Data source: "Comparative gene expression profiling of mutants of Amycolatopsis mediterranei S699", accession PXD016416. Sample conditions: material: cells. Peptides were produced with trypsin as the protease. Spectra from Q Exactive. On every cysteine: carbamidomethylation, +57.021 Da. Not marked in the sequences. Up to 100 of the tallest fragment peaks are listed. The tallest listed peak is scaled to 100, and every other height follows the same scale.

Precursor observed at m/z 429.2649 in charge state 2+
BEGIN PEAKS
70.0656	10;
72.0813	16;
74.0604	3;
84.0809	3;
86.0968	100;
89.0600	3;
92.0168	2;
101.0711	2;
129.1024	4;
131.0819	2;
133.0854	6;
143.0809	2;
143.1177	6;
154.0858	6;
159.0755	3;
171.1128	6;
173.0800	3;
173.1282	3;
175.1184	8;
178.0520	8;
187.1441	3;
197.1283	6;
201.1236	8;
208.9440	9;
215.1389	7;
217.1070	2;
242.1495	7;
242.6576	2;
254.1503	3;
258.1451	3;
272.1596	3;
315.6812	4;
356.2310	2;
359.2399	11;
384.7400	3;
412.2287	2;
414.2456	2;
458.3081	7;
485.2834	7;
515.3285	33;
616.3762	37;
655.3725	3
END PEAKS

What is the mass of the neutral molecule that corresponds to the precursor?
M = (m/z − 1.00728) × 2 = 856.515 Da.

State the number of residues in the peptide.
9 residues long.

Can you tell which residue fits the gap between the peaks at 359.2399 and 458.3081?
Here the gap is 99.0682, a match for valine (V) with its residue mass of 99.0684.

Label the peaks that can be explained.
| m/z | ion |
|---|---|
| 175.1184 | y_1 +R |
| 359.2399 | y_3 +IA |
| 458.3081 | y_4 +V |
| 515.3285 | y_5 +G |
| 616.3762 | y_6 +T |
| 242.1495 | b_3 +AGL |
| 356.2310 | y_7-H2O^2 |
| 384.7400 | y_8-H2O^2 |
| 101.0711 | a_2 |
| 131.0819 | internal TG-CO |
| 143.1177 | internal GL-CO |
| 159.0755 | internal TG |
| 171.1128 | internal GL |
| 187.1441 | internal LT-CO |
| 197.1283 | internal LT-H2O |
| 215.1389 | internal LT |
| 254.1503 | internal GLT-H2O |
| 258.1451 | internal TGV |
| 272.1596 | internal GLT |
| 72.0813 | imm(V) |
| 74.0604 | imm(T) |
| 86.0968 | imm(L/I) |

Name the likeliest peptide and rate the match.
- AGLTGVIAR - very high

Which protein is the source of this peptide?
DUF885 domain-containing protein (RAM_15115, A0A9R0NVR3), residues 1703 to 1711.

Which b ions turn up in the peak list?
b3.